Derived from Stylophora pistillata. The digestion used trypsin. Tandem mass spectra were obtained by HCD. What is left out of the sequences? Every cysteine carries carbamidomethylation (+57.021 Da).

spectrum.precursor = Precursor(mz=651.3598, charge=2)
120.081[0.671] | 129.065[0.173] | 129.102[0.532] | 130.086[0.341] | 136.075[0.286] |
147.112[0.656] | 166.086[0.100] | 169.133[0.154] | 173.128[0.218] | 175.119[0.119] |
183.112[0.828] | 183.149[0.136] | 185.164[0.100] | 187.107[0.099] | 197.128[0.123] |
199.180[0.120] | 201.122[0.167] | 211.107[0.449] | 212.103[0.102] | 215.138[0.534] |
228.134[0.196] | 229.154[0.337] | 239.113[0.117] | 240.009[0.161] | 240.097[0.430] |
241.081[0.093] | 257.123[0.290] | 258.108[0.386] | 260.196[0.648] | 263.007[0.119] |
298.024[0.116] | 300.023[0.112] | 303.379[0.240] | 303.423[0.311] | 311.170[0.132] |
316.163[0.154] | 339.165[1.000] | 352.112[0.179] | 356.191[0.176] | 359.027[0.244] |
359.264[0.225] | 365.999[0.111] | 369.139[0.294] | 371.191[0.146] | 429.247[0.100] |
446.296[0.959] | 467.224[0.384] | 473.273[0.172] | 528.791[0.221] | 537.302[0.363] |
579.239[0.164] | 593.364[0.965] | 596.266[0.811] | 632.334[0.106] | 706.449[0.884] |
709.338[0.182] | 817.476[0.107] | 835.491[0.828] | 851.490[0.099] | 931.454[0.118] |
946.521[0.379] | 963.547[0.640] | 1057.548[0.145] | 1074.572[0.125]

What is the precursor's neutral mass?
M = (m/z − 1.00728) × 2 = 1300.705 Da.

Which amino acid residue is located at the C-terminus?
K (lysine).

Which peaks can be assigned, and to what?
ion	m/z
imm(F)	120.08
y1-18	129.10
y1-17	130.09
y1	147.11
a2	183.11
int(SV)	187.11
b2	211.11
int(VQ)	228.13
int(QE-18)	240.10
int(QQ)	257.12
int(QE)	258.11
y2	260.20
a3	311.17
b3	339.17
int(VQQ)	356.19
y3	359.26
int(QEL)	371.19
y4	446.30
b4	467.22
y8-18(2+)	473.27
y9-18(2+)	537.30
b5-17	579.24
y5	593.36
b5	596.27
y6	706.45
y7-18	817.48
y7	835.49
y8-17	946.52
y8	963.55
y9-17	1074.57

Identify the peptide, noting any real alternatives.
  [-17.0265]-QVQQELFSVLK (very strong, 99%)